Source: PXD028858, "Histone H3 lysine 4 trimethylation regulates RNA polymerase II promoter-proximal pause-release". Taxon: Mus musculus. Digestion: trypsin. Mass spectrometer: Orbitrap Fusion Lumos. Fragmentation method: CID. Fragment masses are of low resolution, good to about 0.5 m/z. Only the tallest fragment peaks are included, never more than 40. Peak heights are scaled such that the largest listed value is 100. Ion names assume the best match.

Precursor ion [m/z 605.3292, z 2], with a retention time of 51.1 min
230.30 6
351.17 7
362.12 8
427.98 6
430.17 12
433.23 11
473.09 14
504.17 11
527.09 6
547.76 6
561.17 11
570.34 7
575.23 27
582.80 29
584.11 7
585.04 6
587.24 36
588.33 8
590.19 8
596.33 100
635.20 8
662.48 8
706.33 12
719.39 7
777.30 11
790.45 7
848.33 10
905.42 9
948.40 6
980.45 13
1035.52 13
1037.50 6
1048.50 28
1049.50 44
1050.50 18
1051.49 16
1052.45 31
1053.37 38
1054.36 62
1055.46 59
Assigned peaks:
prec-H2O²⁺: 596.33
b(4): 575.23
y(5)-H2O: 473.09
b(10): 1035.52
y(8): 706.33
y(9): 777.30
b(2): 433.23
b(3): 504.17
y(10): 848.33
b(1): 362.12
y(7): 635.20
b(7): 790.45
b(6): 719.39
b(9): 948.40
Shortlist: {"[TMTpro]-GAAASGASASR": 0.99}
Calculated mass: 1208.6434 Da; Error: +0.4 ppm; Explained intensity: 33%; Backbone bonds with an ion: 8 of 10; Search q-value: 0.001; Species: Mus musculus; Cleavage: one end was not made by the enzyme